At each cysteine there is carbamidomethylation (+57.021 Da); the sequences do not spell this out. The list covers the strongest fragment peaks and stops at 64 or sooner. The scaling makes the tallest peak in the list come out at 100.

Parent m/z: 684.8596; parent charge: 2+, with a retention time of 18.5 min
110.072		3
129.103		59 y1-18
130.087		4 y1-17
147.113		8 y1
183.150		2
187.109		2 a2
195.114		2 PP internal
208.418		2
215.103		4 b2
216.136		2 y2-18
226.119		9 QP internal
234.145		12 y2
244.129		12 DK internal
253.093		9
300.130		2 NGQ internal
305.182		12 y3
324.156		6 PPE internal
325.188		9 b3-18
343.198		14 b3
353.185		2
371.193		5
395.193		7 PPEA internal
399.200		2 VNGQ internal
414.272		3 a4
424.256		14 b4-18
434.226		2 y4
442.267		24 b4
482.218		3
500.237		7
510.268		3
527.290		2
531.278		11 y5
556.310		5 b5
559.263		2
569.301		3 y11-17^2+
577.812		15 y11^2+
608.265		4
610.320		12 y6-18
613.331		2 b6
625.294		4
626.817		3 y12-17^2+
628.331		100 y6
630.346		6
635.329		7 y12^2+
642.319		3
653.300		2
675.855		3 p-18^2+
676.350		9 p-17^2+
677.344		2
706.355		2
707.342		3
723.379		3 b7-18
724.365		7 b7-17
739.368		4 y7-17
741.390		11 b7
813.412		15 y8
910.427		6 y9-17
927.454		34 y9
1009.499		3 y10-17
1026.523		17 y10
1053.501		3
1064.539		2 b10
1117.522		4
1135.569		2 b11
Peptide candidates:
1. VDKVNGQPPEASK 0.99
Modifications: none
Precursor error: +0.1 ppm
Intensity explained: 87%
Observed mass: 1367.705 Da

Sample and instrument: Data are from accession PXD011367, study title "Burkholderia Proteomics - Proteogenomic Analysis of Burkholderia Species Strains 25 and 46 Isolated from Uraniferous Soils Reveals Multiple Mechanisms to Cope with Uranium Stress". Organism(s): Burkholderia sp. H5.7(2011). Conditions of this sample: strain: SRS-46; genome: SAMN08567954; material: cells; treatment: untreated (no uranium); dose: 0 µM uranium; time: 1 day; medium: 4 M medium with 0.04% yeast extract. Cleavage enzyme: trypsin. Instrument used: Q Exactive.